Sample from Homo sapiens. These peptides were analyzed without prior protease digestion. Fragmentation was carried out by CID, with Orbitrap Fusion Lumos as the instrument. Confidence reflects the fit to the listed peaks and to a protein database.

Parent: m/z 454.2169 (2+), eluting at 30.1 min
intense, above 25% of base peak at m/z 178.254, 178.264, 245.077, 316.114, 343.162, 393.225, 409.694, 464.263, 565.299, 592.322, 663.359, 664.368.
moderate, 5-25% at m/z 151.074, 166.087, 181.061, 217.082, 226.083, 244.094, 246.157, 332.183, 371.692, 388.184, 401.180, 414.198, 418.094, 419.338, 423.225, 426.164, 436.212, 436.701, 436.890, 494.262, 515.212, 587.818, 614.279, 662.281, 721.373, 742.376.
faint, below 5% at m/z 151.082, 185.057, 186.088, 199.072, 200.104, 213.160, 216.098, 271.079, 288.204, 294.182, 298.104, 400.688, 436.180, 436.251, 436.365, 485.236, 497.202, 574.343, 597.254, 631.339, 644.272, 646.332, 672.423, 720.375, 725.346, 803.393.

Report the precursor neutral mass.
The calculation (m/z − 1.00728) × 2 returns 906.419 Da.

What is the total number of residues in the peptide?
It has 8 residues.

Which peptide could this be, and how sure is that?
DEAQAFRA
Chance of being right: 99%

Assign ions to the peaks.
| m/z | ion |
|---|---|
| 200.104 | AQ internal |
| 217.082 | a2 |
| 245.077 | b2 |
| 246.157 | y2 |
| 298.104 | b3-H2O |
| 316.114 | b3 |
| 332.183 | y6^2 |
| 393.225 | y3 |
| 400.688 | b7-H2O^2 |
| 401.180 | b7-NH3^2 |
| 409.694 | b7^2 |
| 426.164 | b4-H2O |
| 464.263 | y4 |
| 497.202 | b5-H2O |
| 515.212 | b5 |
| 592.322 | y5 |
| 644.272 | b6-H2O |
| 646.332 | y6-NH3 |
| 662.281 | b6 |
| 663.359 | y6 |
Apparently also in the isolation window: NEVAAEKF (2+), giving y1 166.087, b2 244.094, y2 294.182, b3 343.162, b4 414.198, y3 423.225, b5 485.236, y4 494.262, y5 565.299, b6 614.279, y6 664.368, b7 742.376